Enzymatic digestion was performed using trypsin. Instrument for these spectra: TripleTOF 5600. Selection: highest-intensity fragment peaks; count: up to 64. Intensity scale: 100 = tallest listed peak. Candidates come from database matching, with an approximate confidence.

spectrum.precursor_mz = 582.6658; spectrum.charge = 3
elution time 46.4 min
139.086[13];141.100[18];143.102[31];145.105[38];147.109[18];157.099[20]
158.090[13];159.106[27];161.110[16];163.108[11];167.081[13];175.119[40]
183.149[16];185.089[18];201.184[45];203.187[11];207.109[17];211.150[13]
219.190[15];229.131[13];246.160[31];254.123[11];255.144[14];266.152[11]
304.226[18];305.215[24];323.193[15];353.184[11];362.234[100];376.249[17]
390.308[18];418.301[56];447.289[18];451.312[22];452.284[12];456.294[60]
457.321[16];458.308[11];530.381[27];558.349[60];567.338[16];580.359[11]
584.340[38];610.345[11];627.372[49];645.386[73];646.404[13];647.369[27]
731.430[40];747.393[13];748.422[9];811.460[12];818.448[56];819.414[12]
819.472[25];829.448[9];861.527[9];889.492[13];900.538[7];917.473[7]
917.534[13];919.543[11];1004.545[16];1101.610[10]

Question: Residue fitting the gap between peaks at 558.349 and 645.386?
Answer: The difference is 87.037, which corresponds to serine (S), residue mass 87.032.

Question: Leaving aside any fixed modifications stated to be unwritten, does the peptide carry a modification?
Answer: Yes. To report: an iTRAQ 8-plex tag on the N-terminus.

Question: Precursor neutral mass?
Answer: The m/z less the proton mass (1.00728), all multiplied by 3, is 1744.976 Da.

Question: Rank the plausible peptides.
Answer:
#1 [+304.2054]-GPVSPSVSFQPLAR: 99%

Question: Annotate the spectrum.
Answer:
175.119: y1
246.160: y2
456.294: y4
584.340: y5
731.430: y6
818.448: y7
917.534: y8
1004.545: y9
1101.610: y10
362.234: b1
558.349: b3
645.386: b4
158.090: y1-NH3
229.131: y2-NH3
627.372: b4-H2O
811.460: b6-H2O
305.215: intact tag

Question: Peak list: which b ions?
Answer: b1, b3 and b4.